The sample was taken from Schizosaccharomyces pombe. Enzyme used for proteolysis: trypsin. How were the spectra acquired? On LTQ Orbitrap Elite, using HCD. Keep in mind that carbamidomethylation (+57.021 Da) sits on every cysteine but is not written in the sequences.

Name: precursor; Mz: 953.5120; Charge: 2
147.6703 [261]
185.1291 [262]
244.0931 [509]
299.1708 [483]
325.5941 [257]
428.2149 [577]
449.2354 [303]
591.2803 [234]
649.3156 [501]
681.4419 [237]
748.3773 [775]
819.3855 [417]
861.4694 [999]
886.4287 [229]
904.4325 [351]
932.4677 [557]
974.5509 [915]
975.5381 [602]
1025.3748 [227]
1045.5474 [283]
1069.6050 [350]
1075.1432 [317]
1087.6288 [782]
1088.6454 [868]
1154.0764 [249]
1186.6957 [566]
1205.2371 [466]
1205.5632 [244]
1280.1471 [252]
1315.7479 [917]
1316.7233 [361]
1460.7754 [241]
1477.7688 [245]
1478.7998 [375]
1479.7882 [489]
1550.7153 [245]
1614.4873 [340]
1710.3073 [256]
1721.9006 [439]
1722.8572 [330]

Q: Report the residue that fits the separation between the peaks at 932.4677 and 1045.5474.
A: A gap of 113.0797 fits leucine or isoleucine (L/I), residue mass 113.0841.

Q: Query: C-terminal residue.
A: Lysine (K)

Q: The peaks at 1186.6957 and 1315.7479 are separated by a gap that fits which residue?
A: A difference of 129.0522 is observed; it matches glutamine (Q) with deamidation, residue mass 129.0426.

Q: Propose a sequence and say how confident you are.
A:
1) AINEYQ(+0.98)VLLIVAETGSGK, probability 99%

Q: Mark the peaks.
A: y9 (861.4694), y13 (1315.7479), y10 (974.5509), y11 (1087.6288), y8 (748.3773), b4 (428.2149), y12 (1186.6957), b8 (932.4677), NE internal (244.0931), y7 (649.3156), b3 (299.1708), y16 (1721.9006), b7 (819.3855), y14 (1478.7998), y11-H2O (1069.6050), y5 (449.2354), b9 (1045.5474), b2 (185.1291), y14-H2O (1460.7754), b5 (591.2803)

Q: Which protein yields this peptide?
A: Pre-mRNA-splicing factor ATP-dependent RNA helicase-like protein cdc28 (cdc28, Q10752), residues 430 to 447.